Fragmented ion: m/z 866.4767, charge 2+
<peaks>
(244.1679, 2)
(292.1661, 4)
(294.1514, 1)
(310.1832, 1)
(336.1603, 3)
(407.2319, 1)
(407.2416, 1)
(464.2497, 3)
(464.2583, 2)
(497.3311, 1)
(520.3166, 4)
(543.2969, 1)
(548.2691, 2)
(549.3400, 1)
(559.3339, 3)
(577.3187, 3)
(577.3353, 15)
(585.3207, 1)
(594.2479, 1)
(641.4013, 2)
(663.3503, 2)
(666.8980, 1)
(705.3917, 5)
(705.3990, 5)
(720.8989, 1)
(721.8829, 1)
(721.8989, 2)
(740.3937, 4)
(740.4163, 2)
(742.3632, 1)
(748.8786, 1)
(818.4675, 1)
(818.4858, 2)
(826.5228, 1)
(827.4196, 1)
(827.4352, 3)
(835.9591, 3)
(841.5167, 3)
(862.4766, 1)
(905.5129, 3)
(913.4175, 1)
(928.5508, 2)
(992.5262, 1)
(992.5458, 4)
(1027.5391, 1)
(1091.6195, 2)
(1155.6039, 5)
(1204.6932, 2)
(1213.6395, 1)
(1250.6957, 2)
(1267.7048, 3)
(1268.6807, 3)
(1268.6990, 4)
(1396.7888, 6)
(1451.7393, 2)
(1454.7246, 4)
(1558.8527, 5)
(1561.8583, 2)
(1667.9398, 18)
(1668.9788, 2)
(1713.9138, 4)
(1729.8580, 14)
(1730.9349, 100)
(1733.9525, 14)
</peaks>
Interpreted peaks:
* 294.1514 = y2 +M(ox)K
* 407.2319 = y3 +I
* 520.3166 = y4 +L
* 705.3990 = y6 +GQ
* 818.4858 = y7 +I
* 905.5129 = y8 +S
* 992.5458 = y9 +S
* 1155.6039 = y10 +Y
* 1268.6990 = y11 +I
* 1396.7888 = y12 +K
* 336.1603 = b3 +TAY
* 464.2497 = b4 +K
* 577.3353 = b5 +I
* 740.3937 = b6 +Y
* 827.4352 = b7 +S
* 1027.5391 = b9 +SI
* 663.3503 = b12²⁺ +GQL
* 641.4013 = y6-CH4SO
* 841.5167 = y8-CH4SO
* 928.5508 = y9-CH4SO
* 1204.6932 = y11-CH4SO
* 1250.6957 = y11-H2O
* 559.3339 = b5-H2O
* 549.3400 = a5
Call: TAYKIYSSIGQLIM(ox)K (confidence 99%)
Mods: oxidation on M14; Chemical formula: C79H130N18O23S; Theoretical neutral mass: 1730.9277 Da; Explained intensity: 27%; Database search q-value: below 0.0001; Source protein: T9SS C-terminal target domain-containing protein (D1632_17430, A0A3M7L5T4); Observed mass: 1730.939 Da; Stretches of unproven order: T1-Y3, G10-Q11, M14-K15

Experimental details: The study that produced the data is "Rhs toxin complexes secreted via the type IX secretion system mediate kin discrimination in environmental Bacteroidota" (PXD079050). organism=Chryseobacterium nematophagum. Sample details: material: culture supernatant (secreted proteins); genotype: wild type; time: overnight culture; extract: TCA precipitation. Protease: trypsin. MS instrument: timsTOF HT.